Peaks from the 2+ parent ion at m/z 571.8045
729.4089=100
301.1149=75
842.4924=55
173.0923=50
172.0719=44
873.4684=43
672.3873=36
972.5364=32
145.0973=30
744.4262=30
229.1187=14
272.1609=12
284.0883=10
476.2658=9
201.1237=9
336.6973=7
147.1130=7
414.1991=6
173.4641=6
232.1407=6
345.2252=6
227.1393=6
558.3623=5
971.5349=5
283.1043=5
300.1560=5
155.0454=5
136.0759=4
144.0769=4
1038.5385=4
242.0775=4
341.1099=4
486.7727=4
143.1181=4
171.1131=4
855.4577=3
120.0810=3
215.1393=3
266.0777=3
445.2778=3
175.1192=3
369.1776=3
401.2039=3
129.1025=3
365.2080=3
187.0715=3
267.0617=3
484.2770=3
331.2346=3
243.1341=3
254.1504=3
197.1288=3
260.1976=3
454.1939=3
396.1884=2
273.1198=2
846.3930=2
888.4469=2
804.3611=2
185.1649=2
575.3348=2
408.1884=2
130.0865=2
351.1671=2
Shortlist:
1. NGEIGPVMIGR [98%]
Mods: none; Molecular formula: C48H83N15O15S; Monoisotopic mass: 1141.5914 Da; Intensity explained: 57%; Cleavages seen: 9 of 10; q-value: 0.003; Order not fixed by the main ion series: N1-G2
Peak labels:
143.1181 internal IG-CO
144.0769 a2
155.0454 b2-NH3
171.1131 internal IG
172.0719 b2
175.1192 y1
187.0715 internal GE
197.1288 internal PV
215.1393 internal EI-CO
232.1407 y2
243.1341 internal EI
254.1504 internal GPV
273.1198 a3
283.1043 b3-H2O
284.0883 b3-NH3
300.1560 internal GEI
301.1149 b3
336.6973 y6 2+
345.2252 y3
365.2080 y7 2+
396.1884 b4-H2O
414.1991 b4
454.1939 b5-NH3
476.2658 y4
575.3348 y5
672.3873 y6
729.4089 y7
842.4924 y8
971.5349 y9

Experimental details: Protease: trypsin. Run on Orbitrap Fusion, fragmented with HCD.